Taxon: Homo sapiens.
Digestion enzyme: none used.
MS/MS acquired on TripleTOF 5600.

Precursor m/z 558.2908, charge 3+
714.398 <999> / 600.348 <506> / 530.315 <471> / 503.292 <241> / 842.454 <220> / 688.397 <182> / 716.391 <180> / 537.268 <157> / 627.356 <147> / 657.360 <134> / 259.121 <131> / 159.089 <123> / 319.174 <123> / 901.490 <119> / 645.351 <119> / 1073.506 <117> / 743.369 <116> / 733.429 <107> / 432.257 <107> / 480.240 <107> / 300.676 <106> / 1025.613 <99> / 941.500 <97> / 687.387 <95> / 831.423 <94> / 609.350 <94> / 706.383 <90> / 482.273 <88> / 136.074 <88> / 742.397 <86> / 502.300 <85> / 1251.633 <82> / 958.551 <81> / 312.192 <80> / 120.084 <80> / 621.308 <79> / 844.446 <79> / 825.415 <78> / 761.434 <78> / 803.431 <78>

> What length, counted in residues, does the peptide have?
Residues: 15.

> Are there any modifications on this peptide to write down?
Nope.

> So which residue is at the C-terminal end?
Serine, symbol S.

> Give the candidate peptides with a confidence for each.
1) DPRLYWQGGPALGRS	high

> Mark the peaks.
136.074 (Imm-Y), 159.089 (Imm-W), 300.676 (y6^2+), 319.174 (y3), 432.257 (y4), 480.240 (b7^2+), 482.273 (b4), 503.292 (y5), 537.268 (b9^2+), 600.348 (y6), 621.308 (b11^2+), 657.360 (y7), 714.398 (y8), 716.391 (internal PRLYW), 825.415 (y9-NH3), 831.423 (b6), 842.454 (y9), 844.446 (internal PRLYWQ), 1073.506 (b9)